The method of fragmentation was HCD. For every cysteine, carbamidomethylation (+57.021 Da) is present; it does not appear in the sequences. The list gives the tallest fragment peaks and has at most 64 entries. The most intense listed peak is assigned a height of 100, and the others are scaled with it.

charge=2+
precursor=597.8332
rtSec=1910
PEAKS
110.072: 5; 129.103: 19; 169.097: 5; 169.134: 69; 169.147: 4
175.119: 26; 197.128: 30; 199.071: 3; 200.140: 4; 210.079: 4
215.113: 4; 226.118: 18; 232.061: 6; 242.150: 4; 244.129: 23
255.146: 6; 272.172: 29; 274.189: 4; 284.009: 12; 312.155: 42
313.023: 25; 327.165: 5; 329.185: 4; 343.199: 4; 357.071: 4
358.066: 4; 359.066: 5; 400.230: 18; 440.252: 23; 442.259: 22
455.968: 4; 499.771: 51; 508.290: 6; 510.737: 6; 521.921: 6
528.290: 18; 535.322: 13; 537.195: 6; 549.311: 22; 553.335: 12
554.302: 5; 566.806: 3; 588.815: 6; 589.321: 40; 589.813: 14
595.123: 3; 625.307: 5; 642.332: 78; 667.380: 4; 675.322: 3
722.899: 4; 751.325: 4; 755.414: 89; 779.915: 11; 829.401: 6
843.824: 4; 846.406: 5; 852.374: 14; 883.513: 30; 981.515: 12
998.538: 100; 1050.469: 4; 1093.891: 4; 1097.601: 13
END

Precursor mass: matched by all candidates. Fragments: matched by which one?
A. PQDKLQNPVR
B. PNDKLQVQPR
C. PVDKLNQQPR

The answer is PVDKLNQQPR, option C. Ion matches (b and y): 5 for A, 5 for B and 17 for C.

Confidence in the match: 0.99
Assignments:
a2: 169.134
y1: 175.119
b2: 197.128
int QP: 226.118
int DK: 244.129
y2-NH3: 255.146
y2: 272.172
b3: 312.155
int VDK: 343.199
y3: 400.230
b4: 440.252
y7++: 442.259
y8++: 499.771
y4: 528.290
b5-H2O: 535.322
y9++: 549.311
b5: 553.335
precursor-NH3++: 589.321
y5-NH3: 625.307
y5: 642.332
b6: 667.380
y6: 755.414
y7: 883.513
y8-NH3: 981.515
y8: 998.538
y9: 1097.601